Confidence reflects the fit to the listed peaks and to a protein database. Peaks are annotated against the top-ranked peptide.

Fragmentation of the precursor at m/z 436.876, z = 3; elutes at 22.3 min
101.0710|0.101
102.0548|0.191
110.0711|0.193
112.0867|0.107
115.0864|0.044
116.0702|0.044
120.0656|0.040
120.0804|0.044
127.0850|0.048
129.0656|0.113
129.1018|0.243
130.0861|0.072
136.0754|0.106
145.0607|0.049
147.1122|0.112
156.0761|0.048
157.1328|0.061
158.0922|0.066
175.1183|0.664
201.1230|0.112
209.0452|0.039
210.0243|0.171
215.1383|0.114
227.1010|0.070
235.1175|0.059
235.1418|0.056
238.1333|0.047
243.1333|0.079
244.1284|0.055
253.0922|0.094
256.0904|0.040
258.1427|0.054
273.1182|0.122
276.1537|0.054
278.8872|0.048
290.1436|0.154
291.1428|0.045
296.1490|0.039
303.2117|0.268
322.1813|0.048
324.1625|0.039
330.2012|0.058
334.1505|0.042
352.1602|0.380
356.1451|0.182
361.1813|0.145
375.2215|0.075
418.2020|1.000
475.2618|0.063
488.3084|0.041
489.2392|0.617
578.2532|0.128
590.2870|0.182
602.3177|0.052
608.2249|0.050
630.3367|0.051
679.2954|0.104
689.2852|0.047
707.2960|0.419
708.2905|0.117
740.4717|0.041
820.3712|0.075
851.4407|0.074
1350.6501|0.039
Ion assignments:
101.0710 → internal AG-CO
102.0548 → E immonium
110.0711 → H immonium
112.0867 → R-NH3 immonium
129.0656 → internal AG
158.0922 → y1-NH3
175.1183 → y1
215.1383 → internal EL-CO
227.1010 → internal PE
235.1175 → internal HP
243.1333 → internal EL
253.0922 → internal DH
273.1182 → y2-NH3
290.1436 → y2
324.1625 → a3
334.1505 → b3-H2O
352.1602 → b3
356.1451 → internal PEE
361.1813 → y3
418.2020 → y4
489.2392 → y5
578.2532 → b5
602.3177 → y6
689.2852 → b6-H2O
707.2960 → b6
820.3712 → b7
Best hit: VDHPEELAGADR
Posterior probability: 0.99
Mods: none
Formula: C54H85N17O21
Monoisotopic mass: 1307.6106 Da
Bonds covered: 8 of 11
Organism: Nitrospira moscoviensis
Neutral mass: 1307.606 Da

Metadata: The sample analysed here came from Nitrospira moscoviensis. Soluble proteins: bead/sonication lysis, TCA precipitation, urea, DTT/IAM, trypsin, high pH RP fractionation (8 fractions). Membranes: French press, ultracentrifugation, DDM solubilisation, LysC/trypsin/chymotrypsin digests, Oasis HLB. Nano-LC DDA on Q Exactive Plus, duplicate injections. Cleaved with trypsin.